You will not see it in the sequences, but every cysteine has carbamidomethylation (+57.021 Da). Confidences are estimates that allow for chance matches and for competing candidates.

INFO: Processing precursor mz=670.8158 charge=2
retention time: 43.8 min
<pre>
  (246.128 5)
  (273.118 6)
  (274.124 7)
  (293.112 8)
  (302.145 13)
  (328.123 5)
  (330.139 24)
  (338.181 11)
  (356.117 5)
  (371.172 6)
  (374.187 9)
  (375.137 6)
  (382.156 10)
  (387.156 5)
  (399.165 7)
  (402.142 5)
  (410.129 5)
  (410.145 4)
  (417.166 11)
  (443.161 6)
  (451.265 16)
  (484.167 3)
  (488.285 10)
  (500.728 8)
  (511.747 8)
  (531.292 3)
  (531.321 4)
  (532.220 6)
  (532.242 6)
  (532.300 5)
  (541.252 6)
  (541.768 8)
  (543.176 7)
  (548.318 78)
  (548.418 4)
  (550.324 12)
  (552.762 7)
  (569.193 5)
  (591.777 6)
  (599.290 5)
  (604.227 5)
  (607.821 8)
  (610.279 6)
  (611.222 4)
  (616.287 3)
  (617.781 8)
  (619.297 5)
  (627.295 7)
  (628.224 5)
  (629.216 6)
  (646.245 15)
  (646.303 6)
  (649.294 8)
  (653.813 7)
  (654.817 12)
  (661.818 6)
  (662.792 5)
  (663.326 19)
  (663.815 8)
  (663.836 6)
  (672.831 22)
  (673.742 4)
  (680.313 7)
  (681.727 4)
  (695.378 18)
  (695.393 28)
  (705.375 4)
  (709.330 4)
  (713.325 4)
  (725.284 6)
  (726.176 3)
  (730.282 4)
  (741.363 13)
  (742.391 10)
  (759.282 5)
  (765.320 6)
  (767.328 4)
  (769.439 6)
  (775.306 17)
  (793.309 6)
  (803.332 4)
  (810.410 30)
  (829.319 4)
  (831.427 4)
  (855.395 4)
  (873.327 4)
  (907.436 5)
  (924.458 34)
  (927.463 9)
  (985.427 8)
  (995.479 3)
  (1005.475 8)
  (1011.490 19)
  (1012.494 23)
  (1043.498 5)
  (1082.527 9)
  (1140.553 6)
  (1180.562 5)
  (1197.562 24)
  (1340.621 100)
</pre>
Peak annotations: 338.18 = y2 | 451.27 = y3 | 548.32 = y4 | 695.39 = y5 | 810.41 = y6 | 924.46 = y7 | 1011.49 = y8 | 1082.53 = y9 | 541.77 = y9 2+ | 627.30 = y12 2+ | 330.14 = b5 | 417.17 = b6 | 646.25 = b8 | 793.31 = b9 | 531.29 = y4-NH3 | 907.44 = y7-NH3 | 399.17 = b6-H2O | 628.22 = b8-H2O | 629.22 = b8-NH3 | 775.31 = b9-H2O | 873.33 = b10-NH3 | 985.43 = b11-H2O | 302.15 = a5 | 661.82 = p-H2O 2+ | 1340.62 = p | 273.12 = int. ASN | 1012.49 = y8 isotope
Leading candidate: SGGGASNDFPIYR (confident, 99%)
PTMs: none
Elemental formula: C58H85N17O20
Explained intensity: 50%
Taxon: Flavobacterium johnsoniae

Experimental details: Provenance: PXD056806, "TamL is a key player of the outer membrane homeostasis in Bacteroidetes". Sampled organism(s): Flavobacterium johnsoniae. Enzyme used for proteolysis: trypsin. Source instrument: timsTOF Pro.